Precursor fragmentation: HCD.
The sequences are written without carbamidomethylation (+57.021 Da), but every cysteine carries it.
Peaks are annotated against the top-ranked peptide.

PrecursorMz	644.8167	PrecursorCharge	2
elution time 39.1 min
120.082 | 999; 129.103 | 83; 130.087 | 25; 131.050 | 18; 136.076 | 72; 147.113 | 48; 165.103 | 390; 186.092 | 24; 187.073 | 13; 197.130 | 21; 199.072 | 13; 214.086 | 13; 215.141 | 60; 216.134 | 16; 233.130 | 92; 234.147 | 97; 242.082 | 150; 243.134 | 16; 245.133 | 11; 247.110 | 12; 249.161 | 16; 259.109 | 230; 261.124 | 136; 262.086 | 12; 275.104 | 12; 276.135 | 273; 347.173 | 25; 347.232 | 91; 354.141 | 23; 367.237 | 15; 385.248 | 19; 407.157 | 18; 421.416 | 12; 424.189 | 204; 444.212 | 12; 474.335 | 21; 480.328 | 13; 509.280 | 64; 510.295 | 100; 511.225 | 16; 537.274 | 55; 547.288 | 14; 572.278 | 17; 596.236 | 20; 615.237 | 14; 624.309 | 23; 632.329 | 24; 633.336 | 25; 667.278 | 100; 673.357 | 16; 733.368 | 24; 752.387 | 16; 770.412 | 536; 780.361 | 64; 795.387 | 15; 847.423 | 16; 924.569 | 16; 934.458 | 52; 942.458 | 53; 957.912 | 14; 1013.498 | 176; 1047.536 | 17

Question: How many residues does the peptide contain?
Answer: Number of residues: 11.

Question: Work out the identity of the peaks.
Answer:
| m/z | ion |
|---|---|
| 147.11 | y_1 |
| 234.15 | y_2 |
| 347.23 | y_3 |
| 510.30 | y_4 |
| 673.36 | y_5 |
| 770.41 | y_6 |
| 942.46 | y_8 |
| 1013.50 | y_9 |
| 276.14 | b_2 |
| 347.17 | b_3 |
| 129.10 | y_1-H2O |
| 130.09 | y_1-NH3 |
| 216.13 | y_2-H2O |
| 259.11 | b_2-NH3 |
| 233.13 | internal-PY-CO |
| 261.12 | internal-PY |
| 424.19 | internal-PYY |
| 537.27 | internal-PYYI |
| 624.31 | internal-PYYIS |
| 120.08 | imm. F |
| 136.08 | imm. Y |

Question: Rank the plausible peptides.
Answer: FQAGDPYYISK (very strong)

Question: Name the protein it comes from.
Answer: DNA (cytosine-5)-methyltransferase 3A (DNMT3A, Q9Y6K1), residues 190 to 200.

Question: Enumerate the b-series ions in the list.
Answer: b2 and b3.

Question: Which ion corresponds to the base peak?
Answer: For m/z 120.082, the assignment is imm. F: the immonium ion of phenylalanine.